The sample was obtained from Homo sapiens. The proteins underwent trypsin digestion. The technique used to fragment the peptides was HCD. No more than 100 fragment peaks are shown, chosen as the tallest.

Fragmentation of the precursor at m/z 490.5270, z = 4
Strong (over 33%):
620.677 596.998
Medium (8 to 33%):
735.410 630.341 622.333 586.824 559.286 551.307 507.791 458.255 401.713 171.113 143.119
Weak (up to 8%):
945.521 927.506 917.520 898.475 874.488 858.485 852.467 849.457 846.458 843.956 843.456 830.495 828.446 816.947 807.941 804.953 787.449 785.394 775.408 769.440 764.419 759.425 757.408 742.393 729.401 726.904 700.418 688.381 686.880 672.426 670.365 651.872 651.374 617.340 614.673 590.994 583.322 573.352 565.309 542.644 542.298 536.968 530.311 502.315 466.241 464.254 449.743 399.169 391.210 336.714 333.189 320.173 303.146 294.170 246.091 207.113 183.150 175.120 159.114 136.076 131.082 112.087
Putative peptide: VAYRPISASVLSRPEASR
How sure: secure
Modifications: none | Calculated monoisotopic mass: 1958.0698 Da | Mass error: +4.7 ppm | Observed mass: 1958.079 Da | Order not shown by the fragments: S12-R13, P14-E15, A16-S17
Fragment ions: y17+++ = 620.677, y16+++ = 596.998, y14++ = 735.410, y8++ = 458.255, y10++ = 551.307, a2+ = 143.119, y12++ = 630.341, y5+ = 559.286, y9++ = 507.791, y7++ = 401.713, b2+ = 171.113, y11++ = 586.824, y7-NH3+ = 785.394, b9+ = 945.521, y1+ = 175.120, y3+ = 333.189, b7+ = 787.449, y8-NH3+ = 898.475, Imm-Y = 136.076, internal-AYR = 391.210, b8+ = 858.485, internal-YR = 320.173, b9-H2O+ = 927.506, y15+++ = 542.644, b7-H2O+ = 769.440, b6+ = 700.418, a8+ = 830.495, a6+ = 672.426, y13++ = 686.880, b5++ = 294.170, a9+ = 917.520, Imm-R-NH3 = 112.087, y10-H2O++ = 542.298, internal-YRPI = 530.311, b15-H2O++ = 804.953, b9-H2O++ = 464.254, y8-NH3++ = 449.743